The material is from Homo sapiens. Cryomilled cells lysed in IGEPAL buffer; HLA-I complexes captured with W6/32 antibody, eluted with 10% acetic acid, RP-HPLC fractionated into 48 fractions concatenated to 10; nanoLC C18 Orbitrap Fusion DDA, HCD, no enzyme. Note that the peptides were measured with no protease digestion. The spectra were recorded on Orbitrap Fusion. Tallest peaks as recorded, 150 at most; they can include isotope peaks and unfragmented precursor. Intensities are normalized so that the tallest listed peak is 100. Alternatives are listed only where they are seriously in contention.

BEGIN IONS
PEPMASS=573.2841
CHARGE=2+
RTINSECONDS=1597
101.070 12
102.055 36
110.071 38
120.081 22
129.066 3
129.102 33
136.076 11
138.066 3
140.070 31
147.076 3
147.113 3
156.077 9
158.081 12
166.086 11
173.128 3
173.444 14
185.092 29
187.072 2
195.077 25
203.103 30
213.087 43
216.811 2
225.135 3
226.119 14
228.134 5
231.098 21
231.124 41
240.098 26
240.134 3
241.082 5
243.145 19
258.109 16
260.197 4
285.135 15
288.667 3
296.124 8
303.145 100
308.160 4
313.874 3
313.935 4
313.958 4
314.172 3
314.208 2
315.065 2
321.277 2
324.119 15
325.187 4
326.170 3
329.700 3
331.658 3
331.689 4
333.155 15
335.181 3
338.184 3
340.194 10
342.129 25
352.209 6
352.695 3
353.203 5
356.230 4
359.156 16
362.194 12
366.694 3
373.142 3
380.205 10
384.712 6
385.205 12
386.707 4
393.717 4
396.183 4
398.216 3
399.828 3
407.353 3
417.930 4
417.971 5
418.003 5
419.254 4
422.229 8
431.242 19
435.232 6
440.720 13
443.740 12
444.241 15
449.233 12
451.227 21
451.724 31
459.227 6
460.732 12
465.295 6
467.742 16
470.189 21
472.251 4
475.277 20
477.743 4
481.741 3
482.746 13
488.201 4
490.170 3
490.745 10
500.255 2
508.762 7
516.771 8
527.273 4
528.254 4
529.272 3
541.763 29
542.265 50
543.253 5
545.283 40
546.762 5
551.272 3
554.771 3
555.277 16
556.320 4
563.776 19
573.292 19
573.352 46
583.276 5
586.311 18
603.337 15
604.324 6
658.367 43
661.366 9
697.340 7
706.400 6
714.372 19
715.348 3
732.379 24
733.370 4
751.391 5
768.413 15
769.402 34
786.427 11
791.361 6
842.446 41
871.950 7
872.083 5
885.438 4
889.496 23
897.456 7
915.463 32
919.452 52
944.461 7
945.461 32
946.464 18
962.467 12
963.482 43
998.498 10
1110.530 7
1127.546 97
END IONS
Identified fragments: 101.070 immonium Q; 102.055 a1; 110.071 immonium H; 120.081 immonium F; 166.086 y1; 203.103 a2; 213.087 b2-18; 231.098 b2; 285.135 y2-18; 303.145 y2; 342.129 b3-18; 356.230 int(INK); 359.156 int(TEQ); 380.205 int(NKH); 385.205 y6-17^2+; 393.717 y6^2+; 431.242 y3; 449.233 y7-18^2+; 470.189 b4-18; 481.741 b8-18^2+; 488.201 b4; 490.745 b8^2+; 500.255 y8-17^2+; 508.762 y8^2+; 527.273 y4-18; 528.254 y4-17; 545.283 y4; 583.276 b5-18; 658.367 y5; 769.402 y6-17; 786.427 y6; 897.456 y7-18; 915.463 y7; 962.467 b8-18; 998.498 y8-18
Candidate: ETEQINKHF (prob. 99%)
Modified residues: none | Chemical formula: C50H76N14O17 | Precursor error: +2.1 ppm | Share of listed intensity explained: 33% | Bond coverage: 8 of 8 | Source protein: Vacuolar protein sorting-associated protein 35 (VPS35, Q96QK1) | Position in protein: 762-770 | Species: Homo sapiens | Measured neutral mass: 1144.554 Da